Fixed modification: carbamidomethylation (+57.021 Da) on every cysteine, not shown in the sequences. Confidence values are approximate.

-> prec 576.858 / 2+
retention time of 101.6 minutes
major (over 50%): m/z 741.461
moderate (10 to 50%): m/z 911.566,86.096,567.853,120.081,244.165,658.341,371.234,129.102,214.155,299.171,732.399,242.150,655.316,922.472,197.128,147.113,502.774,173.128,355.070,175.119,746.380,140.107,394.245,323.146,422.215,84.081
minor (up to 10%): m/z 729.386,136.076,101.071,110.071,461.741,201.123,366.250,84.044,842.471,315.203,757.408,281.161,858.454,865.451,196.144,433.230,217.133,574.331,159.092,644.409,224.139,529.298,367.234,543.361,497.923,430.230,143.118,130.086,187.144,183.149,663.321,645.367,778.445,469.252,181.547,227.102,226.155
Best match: QLGLPTALK[+56.0262]R [90%]
Modifications: propionylation on K9 | Chemical formula: C52H93N15O14 | Matched intensity: 42% | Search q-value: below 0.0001 | Source protein: mRNA turnover protein 4 homolog (MRTO4, Q9UKD2) | Taxon: Homo sapiens | Residues whose order the peaks leave open: Q1-L2, A7-K9
Peak assignments: y6 (741.46), y8 (911.57), imm(L/I) (86.10), precursor-H2O^2 (567.85), y6^2 (371.23), a2 (214.16), b3 (299.17), b2 (242.15), y1 (175.12), b4-H2O (394.25), a1 (101.07), imm(Q-NH3) (84.04), b3-H2O (281.16), y5 (644.41), b2-H2O (224.14), y4 (543.36)

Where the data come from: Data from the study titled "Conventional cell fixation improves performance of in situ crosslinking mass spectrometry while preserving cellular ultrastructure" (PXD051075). Organisms in this study: Escherichia coli and Homo sapiens. Sample details: strain: A549; material: cells; treatment: 4% formaldehyde fixation; dose: 1 mM labeling reagent; time: 30 min labeling; medium: Ham's F-12K with 10% FBS. Proteolysis: trypsin. Fragmentation was carried out by HCD, with Orbitrap Eclipse as the instrument.